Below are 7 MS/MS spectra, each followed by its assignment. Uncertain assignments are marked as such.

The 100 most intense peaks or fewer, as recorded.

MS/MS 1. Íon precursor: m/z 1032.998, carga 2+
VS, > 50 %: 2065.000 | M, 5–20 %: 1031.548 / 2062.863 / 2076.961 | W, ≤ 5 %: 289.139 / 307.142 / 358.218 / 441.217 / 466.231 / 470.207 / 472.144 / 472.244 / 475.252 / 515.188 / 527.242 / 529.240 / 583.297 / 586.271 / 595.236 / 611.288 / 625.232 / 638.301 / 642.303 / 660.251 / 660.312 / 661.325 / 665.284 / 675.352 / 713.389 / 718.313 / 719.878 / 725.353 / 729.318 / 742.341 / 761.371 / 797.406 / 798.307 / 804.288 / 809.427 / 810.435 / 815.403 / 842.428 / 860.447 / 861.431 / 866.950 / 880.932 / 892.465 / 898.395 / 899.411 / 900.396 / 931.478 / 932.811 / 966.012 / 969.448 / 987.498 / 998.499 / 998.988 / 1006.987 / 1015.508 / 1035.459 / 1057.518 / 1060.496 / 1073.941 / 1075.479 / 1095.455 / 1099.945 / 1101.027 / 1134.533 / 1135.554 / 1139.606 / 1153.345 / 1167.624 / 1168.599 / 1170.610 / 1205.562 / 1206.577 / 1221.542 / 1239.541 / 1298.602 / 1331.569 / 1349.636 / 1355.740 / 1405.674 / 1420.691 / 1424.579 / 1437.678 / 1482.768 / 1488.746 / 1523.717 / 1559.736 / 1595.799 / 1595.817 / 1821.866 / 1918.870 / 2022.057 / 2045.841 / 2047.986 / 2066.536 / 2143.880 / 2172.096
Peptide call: KN[Deamidated]LDSTTVAVHGEEIYC[Carbamidomethyl]K - 0.85
Order not shown by the fragments: K1-N2, L3-D4, S5-T6, G12-E14
Peak identities: 2065.000 precursor, 1035.459 y(8), 470.207 y(3), 472.244 b(4), 583.297 y(4), 860.447 b(8), 1821.866 y(16), 761.371 b(7), 1918.870 b(17), 842.428 b(8)-H2O, 1595.799 b(15), 898.395 y(7), 1405.674 y(12), 931.478 b(9), 1205.562 y(10), 1488.746 y(13)-H2O, 642.303 b(6)-H2O, 307.142 y(2), 660.312 b(6), 1134.533 y(9), 1167.624 b(11), 1139.606 a(11)

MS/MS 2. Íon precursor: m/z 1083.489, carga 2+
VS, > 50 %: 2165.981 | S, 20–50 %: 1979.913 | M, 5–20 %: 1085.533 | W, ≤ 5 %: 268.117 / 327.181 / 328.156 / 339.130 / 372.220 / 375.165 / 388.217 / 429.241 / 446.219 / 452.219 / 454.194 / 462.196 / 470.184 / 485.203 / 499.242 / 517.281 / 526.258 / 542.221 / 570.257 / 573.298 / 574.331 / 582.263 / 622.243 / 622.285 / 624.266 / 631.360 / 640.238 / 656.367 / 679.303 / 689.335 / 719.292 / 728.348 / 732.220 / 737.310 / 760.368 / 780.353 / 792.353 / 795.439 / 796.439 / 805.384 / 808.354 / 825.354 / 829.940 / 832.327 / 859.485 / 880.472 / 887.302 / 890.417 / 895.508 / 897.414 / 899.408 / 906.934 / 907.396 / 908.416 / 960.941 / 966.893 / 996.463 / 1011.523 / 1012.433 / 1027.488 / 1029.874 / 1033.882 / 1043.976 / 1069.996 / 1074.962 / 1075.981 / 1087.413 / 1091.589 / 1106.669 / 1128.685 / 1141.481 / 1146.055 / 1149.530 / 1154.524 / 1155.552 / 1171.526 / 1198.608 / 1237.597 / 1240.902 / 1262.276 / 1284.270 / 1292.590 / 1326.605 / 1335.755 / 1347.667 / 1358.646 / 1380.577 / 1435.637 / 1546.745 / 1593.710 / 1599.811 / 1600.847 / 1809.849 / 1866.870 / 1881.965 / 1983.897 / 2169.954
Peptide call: GEP[Oxidation]GPP[Oxidation]GPAGFAGP[Oxidation]P[Oxidation]GADGQP[Oxidation]GAK - 0.10; GEP[Oxidation]GP[Oxidation]P[Oxidation]GPAGFAGPP[Oxidation]GADGQP[Oxidation]GAK - 0.10; GEP[Oxidation]GPP[Oxidation]GP[Oxidation]AGFAGPP[Oxidation]GADGQP[Oxidation]GAK - 0.10
Same sequence; the site is what is uncertain.
Peak identities (best match): 2165.981 precursor, 1979.913 y(22), 1809.849 y(20), 573.298 y(6), 388.217 y(4), 1074.962 precursor-NH3^2, 1866.870 y(21), 454.194 b(5), 542.221 int(P[Oxidation]GADGQ), 624.266 b(7), 499.242 y(5)-NH3, 1593.710 b(18), 792.353 b(9), 339.130 b(4)-H2O, 679.303 y(15)-NH3^2

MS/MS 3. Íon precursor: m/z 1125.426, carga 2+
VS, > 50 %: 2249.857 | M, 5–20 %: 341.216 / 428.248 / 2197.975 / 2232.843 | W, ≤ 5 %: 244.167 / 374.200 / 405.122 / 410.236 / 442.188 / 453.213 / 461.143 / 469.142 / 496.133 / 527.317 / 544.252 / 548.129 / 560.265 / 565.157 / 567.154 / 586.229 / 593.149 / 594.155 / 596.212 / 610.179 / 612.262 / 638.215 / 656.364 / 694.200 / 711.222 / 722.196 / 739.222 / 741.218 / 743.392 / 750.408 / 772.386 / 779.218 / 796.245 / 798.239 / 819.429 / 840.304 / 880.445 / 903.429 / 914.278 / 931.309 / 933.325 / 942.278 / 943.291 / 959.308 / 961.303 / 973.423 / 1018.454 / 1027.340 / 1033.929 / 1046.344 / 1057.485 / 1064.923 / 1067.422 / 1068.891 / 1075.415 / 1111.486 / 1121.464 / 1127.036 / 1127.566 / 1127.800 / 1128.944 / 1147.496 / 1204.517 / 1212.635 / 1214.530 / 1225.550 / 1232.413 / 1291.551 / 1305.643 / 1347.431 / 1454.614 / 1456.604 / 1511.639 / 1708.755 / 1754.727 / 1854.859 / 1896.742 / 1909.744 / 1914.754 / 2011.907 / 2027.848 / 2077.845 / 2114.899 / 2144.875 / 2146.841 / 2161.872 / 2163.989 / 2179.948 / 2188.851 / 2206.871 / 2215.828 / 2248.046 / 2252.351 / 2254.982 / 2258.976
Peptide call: C[Cysteinyl]IC[Carbamidomethyl]NEGYSGEDC[Carbamidomethyl]SEVSPPK - 0.90
Order not shown by the fragments: P18-K19
Peak identities: 2249.857 precursor, 341.216 y(3), 428.248 y(4), 1914.754 y(17), 1291.551 y(12), 739.222 b(5), 959.308 b(7), 1204.517 y(11), 1046.344 b(8), 496.133 b(3), 722.196 b(5)-NH3, 1511.639 y(14), 1018.454 y(9), 527.317 y(5), 796.245 b(6), 743.392 y(7), 903.429 y(8), 656.364 y(6), 779.218 b(6)-NH3, 610.179 b(4), 942.278 b(7)-NH3, 1754.727 y(16), 1232.413 b(10), 1147.496 y(10), 2027.848 y(18), 1896.742 y(17)-H2O, 1454.614 y(13), 1347.431 b(11), 461.143 int(C[Carbamidomethyl]NEG), 410.236 y(4)-H2O, 593.149 b(4)-NH3, 244.167 y(2), 931.309 a(7)

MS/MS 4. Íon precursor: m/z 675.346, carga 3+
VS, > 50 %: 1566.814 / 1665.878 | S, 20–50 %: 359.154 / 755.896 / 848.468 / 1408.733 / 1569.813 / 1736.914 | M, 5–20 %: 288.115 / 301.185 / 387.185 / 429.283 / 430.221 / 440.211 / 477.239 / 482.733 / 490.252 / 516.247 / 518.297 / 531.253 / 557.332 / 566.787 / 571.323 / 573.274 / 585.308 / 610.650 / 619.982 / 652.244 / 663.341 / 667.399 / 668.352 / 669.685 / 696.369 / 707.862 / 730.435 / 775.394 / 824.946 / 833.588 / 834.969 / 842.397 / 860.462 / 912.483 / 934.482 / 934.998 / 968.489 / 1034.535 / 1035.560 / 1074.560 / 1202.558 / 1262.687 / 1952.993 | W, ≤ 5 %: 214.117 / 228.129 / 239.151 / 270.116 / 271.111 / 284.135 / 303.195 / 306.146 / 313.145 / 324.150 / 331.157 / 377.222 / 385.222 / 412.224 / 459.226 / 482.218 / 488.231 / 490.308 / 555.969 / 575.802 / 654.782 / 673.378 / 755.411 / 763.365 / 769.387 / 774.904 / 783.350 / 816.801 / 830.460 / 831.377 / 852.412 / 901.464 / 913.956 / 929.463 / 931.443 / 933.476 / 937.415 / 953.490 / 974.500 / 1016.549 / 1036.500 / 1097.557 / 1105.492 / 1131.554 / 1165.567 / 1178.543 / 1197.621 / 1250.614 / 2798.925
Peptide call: no peptide assigned

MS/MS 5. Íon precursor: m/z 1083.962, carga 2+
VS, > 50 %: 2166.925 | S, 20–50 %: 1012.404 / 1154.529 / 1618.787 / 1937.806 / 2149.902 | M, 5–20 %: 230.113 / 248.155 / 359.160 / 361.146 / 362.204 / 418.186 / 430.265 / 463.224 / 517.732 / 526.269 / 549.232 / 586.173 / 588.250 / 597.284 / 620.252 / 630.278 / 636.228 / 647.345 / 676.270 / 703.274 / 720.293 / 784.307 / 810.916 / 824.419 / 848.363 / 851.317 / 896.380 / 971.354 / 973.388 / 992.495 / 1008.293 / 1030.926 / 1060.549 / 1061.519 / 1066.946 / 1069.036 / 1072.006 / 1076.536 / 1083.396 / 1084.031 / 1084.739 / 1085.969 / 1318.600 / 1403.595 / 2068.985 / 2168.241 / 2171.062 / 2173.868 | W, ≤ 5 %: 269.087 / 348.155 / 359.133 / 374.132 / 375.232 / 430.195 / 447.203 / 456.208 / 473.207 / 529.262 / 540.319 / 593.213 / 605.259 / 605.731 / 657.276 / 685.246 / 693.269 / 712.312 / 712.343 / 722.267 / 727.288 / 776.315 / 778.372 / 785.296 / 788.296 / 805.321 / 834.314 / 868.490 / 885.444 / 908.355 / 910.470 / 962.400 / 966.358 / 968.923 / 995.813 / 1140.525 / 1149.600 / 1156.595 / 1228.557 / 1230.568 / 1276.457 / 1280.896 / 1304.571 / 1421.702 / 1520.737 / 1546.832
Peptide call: TQFNNN[Deamidated]EYSQDLDAYN[Deamidated]TK - 0.25
Peak identities: 1937.806 y(16), 1012.404 b(8), 597.284 y(5), 248.155 y(2), 720.293 b(6), 588.250 b(5)-NH3, 703.274 b(6)-NH3, 1318.600 y(11), 230.113 b(2), 605.259 b(5), 473.207 b(4)-H2O, 712.312 y(6)

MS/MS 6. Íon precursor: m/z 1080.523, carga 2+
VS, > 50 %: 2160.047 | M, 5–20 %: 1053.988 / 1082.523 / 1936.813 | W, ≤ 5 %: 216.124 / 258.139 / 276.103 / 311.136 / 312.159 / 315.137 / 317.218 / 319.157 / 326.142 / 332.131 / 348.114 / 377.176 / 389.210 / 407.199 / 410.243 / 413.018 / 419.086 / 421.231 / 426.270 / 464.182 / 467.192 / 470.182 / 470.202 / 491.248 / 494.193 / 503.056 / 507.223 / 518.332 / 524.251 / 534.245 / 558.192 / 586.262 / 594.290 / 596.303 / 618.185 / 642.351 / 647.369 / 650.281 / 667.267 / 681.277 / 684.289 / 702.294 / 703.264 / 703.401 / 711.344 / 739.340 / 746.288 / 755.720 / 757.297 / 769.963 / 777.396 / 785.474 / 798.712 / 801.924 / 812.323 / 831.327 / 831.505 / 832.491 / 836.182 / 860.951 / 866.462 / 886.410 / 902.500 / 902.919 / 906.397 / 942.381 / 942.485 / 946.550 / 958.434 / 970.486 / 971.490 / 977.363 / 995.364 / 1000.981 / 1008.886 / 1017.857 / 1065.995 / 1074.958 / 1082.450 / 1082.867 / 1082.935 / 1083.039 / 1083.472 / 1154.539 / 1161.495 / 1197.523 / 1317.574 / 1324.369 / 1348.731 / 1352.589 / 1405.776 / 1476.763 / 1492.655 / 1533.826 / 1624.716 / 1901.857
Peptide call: GYGYGQ[Deamidated]GAGTLSTDKGESLGIK - 0.45
Peak identities: 2160.047 precursor, 703.401 y(7), 970.486 y(20)^2, 831.505 y(8), 1348.731 y(13), 1533.826 y(16), 812.323 b(9), 317.218 y(3), 1197.523 b(13)-NH3, 1476.763 y(15), 1405.776 y(14)

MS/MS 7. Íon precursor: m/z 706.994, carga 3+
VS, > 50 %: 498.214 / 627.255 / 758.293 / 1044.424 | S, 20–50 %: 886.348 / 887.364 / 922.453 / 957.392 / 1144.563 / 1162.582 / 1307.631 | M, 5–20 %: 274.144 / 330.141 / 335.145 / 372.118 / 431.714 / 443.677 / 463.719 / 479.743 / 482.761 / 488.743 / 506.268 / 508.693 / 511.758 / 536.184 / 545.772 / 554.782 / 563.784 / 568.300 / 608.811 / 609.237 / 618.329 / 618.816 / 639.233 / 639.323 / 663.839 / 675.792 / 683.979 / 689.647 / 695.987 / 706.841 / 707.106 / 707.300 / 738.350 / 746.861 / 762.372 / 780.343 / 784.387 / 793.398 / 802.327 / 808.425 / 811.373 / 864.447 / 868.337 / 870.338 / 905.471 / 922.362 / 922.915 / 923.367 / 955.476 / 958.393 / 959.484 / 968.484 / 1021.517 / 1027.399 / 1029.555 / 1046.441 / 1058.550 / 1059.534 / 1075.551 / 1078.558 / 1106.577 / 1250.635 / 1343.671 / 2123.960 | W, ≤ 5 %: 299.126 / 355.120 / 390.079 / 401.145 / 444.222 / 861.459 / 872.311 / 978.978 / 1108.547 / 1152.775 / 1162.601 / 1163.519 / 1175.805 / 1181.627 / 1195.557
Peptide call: IQK[Hex]LESDVSAQMEYC[Carbamidomethyl]R - 0.45
Peak identities: 758.293 y(5), 627.255 y(4), 1044.424 y(8), 498.214 y(3), 1144.563 b(9)-H2O, 886.348 y(6), 1162.582 b(9), 957.392 y(7), 1075.551 b(8), 443.677 y(6)^2, 738.350 b(12)-NH3^2, 1343.671 b(11)-H2O, 488.743 b(7)^2, 609.237 y(4)-H2O, 746.861 b(12)^2, 811.373 b(13)^2, 868.337 y(6)-H2O, 958.393 y(7) isotope, 608.811 b(10)-NH3^2, 479.743 b(7)-H2O^2, 1027.399 y(8)-NH3, 335.145 y(2), 861.459 b(6)

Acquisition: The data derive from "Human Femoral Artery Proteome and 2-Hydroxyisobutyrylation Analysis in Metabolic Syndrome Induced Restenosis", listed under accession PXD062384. Biological source: Homo sapiens. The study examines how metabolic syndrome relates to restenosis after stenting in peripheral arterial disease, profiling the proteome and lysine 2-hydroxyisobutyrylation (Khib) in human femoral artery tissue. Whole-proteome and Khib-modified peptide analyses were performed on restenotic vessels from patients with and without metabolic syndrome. Digestion protease: trypsin. The spectra were recorded on timsTOF Pro. Multiply charged fragments may be listed at their singly charged m/z, since the data were charge-deconvoluted.